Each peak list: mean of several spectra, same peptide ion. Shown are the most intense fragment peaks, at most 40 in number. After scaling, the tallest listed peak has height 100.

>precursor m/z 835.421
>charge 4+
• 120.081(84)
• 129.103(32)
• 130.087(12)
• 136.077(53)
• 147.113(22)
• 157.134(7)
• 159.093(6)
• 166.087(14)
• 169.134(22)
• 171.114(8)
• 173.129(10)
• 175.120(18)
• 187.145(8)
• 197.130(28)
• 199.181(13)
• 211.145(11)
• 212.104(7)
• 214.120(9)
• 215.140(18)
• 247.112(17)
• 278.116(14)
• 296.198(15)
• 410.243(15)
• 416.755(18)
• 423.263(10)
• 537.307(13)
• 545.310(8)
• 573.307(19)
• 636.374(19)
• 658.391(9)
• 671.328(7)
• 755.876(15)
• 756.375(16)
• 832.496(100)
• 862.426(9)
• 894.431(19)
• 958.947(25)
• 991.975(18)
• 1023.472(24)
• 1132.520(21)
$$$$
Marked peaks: {"y1": 147.113, "y3": 423.263, "y4": 537.307, "y5": 636.374, "y7": 832.496, "y7++": 416.755, "b2": 247.112, "b6": 671.328, "b14++": 755.876, "y1-H2O": 129.103, "y1-NH3": 130.087, "int. PV-CO": 169.134, "int. LG": 171.114, "int. PV": 197.130, "int. LP": 211.145, "int. VN": 214.120, "int. NY": 278.116, "int. PVV": 296.198, "int. PVVN": 410.243, "int. PVVNY": 573.307, "immonium F": 120.081, "immonium Y": 136.077, "b14++ iso1": 756.375}
Call: VM[+15.9949]VTSHLGRPTEGEYN[+0.9840]EEFSLLPVVNYLK (prob. 90%)
Modified residues: oxidation on M2 and deamidation on N16
Chemical formula: C150H232N36O48S
Theoretical neutral mass: 3337.6540 Da
Explained intensity: 70%
Residues the ladder does not order: V1-M2, V3-H6, L7-E14, Y15-L22, P23-V24, Y27-L28

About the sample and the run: The analysed material came from Escherichia coli. Fragmentation was done with HCD.